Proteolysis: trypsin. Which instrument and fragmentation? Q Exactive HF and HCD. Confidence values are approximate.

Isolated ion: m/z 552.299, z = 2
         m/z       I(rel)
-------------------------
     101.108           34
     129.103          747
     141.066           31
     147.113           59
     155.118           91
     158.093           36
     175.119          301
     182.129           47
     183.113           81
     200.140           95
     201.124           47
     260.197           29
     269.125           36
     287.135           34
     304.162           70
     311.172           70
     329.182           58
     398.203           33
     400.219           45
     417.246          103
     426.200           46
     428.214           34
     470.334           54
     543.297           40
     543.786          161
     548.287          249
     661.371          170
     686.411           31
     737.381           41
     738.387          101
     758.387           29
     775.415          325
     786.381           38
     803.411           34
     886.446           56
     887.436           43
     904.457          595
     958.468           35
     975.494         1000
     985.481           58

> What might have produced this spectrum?
* KAENLMLER, 0.99

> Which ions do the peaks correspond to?
175.119 [y1 +R], 304.162 [y2 +E], 417.246 [y3 +L], 548.287 [y4 +M], 661.371 [y5 +L], 775.415 [y6 +N], 904.457 [y7 +E], 975.494 [y8 +A], 200.140 [b2 +KA], 329.182 [b3 +E], 158.093 [y1-NH3], 287.135 [y2-NH3], 400.219 [y3-NH3], 758.387 [y6-NH3], 886.446 [y7-H2O], 887.436 [y7-NH3], 958.468 [y8-NH3], 182.129 [b2-H2O], 183.113 [b2-NH3], 311.172 [b3-H2O], 426.200 [b4-NH3], 101.108 [a1], 543.297 [precursor-H2O(2+)], 543.786 [precursor-NH3(2+)], 428.214 [int. AENL]

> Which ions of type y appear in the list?
y1, y2, y3, y4, y5, y6, y7 and y8.

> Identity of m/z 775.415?
The peak at m/z 775.415 belongs to y6, i.e. the last 6 residues (NLMLER), charge 1+.

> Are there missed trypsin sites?
The sequence shows 1: after K1.

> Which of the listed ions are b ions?
b2 and b3.